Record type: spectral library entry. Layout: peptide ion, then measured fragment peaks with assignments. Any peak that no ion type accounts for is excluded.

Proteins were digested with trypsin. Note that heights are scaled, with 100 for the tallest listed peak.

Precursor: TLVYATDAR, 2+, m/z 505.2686
<136.076, 47> [Y immonium]
<158.092, 10> [y1-NH3]
<175.119, 39> [y1]
<187.144, 100> [a2]
<215.139, 54> [b2]
<229.130, 5> [y2-NH3]
<246.156, 52> [y2]
<314.209, 4> [b3]
<462.230, 5> [y4]
<533.267, 18> [y5]
<696.330, 39> [y6]
<795.398, 33> [y7]
Estimated confidence: 0.99

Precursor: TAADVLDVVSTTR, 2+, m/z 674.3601
<145.097, 76> [a2]
<173.092, 100> [b2]
<175.119, 25> [y1]
<244.130, 18> [b3]
<258.109, 16> [int. AAD]
<259.137, 11> [y2-NH3]
<286.142, 17> [int. ADV]
<341.146, 15> [b4-H2O]
<359.158, 48> [b4]
<430.230, 15> [a5]
<458.227, 15> [b5]
<464.246, 22> [y4]
<563.312, 37> [y5]
<662.379, 55> [y6]
<777.415, 75> [y7]
<890.498, 91> [y8]
<989.559, 29> [y9]
<1104.601, 23> [y10]
<1175.622, 49> [y11]
Estimated confidence: 0.99